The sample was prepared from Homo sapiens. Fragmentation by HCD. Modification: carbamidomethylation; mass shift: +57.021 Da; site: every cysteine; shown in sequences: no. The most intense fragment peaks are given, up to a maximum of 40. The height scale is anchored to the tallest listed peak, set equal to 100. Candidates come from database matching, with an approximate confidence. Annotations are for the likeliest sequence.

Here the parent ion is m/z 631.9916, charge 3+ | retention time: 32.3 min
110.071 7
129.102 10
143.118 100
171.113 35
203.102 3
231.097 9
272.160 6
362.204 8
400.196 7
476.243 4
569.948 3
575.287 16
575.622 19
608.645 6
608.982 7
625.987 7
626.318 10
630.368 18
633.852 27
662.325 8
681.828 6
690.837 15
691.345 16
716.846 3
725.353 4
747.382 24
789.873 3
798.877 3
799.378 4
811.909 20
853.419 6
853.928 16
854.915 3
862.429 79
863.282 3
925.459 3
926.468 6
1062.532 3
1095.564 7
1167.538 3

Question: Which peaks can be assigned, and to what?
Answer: 110.071 immonium H, 129.102 y1-H2O, 143.118 a2, 171.113 b2, 203.102 internal TE-CO, 231.097 internal TE, 272.160 b3, 362.204 y3, 400.196 y6(2+), 476.243 y4, 575.287 y15(3+), 575.622 y15(3+) 13C, 625.987 p-H2O(3+), 626.318 p-NH3(3+), 662.325 y5, 681.828 y12-H2O(2+), 690.837 y12(2+), 747.382 y13(2+), 799.378 y6, 811.909 y14(2+), 853.419 y15-H2O(2+), 853.928 y15-NH3(2+), 862.429 y15(2+), 1095.564 b11, 1167.538 y10

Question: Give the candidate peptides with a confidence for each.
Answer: AVTELGRPAAEHWNSQK
Estimated probability: 0.99